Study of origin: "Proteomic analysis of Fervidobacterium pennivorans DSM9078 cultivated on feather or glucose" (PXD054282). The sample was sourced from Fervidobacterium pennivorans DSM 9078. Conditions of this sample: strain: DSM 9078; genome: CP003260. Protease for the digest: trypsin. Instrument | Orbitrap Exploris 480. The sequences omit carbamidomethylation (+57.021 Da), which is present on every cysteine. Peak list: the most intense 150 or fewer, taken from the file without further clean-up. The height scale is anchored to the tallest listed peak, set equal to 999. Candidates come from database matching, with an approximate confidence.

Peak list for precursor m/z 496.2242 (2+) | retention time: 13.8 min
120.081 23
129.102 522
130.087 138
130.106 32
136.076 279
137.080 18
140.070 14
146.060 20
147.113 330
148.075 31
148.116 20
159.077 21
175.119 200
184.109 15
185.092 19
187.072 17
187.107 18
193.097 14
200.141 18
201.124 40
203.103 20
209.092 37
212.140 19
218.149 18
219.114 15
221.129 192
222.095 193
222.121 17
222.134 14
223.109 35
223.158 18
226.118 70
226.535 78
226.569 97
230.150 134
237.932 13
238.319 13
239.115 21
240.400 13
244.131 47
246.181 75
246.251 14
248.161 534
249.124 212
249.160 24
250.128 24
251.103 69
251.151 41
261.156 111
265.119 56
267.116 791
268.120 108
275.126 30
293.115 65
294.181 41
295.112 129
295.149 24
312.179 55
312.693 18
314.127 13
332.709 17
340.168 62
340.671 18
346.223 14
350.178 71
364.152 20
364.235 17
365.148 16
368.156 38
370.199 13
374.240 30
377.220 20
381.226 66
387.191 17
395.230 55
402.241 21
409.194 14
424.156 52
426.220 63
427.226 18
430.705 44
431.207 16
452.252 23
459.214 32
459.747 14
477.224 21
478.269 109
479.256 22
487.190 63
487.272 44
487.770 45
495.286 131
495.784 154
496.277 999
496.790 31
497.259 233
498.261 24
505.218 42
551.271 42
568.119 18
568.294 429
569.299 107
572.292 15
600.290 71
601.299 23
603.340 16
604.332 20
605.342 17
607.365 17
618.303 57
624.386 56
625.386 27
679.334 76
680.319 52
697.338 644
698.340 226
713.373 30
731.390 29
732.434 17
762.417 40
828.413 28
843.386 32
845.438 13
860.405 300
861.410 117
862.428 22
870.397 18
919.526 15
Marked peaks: 136.076: immonium Y, 137.080: immonium Y isotope, 175.119: y1+, 265.119: internal YE-CO, 267.116: a2+, 268.120: a2+ isotope, 293.115: internal YE, 295.112: b2+, 295.149: y2-NH3+, 312.179: y2+, 340.168: y6-H2O++, 340.671: y6-H2O++ isotope, 364.152: internal YEA, 409.194: y3-NH3+, 424.156: b3+, 426.220: y3+, 427.226: y3+ isotope, 430.705: y7++, 431.207: y7++ isotope, 551.271: y5-NH3+, 568.294: y5+, 569.299: y5+ isotope, 679.334: y6-H2O+, 680.319: y6-NH3+, 697.338: y6+, 698.340: y6+ isotope, 843.386: y7-NH3+, 860.405: y7+, 861.410: y7+ isotope
Possible sequences:
1. MYEAANHR (0.99)
Chemical formula: C41H62N14O13S
Calculated mass: 990.4341 Da
Error: -0.3 ppm
Bonds covered: 6 of 7
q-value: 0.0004
Observed mass: 990.434 Da
Stretches of unproven order: none
Probable second peptide in the scan: ETHHLINK [z=2] - 147.113: y1+, 261.156: y2+, 368.156: b3+, 374.240: y3+, 505.218: b4+, 618.303: b5+, 624.386: y5+, 731.390: b6+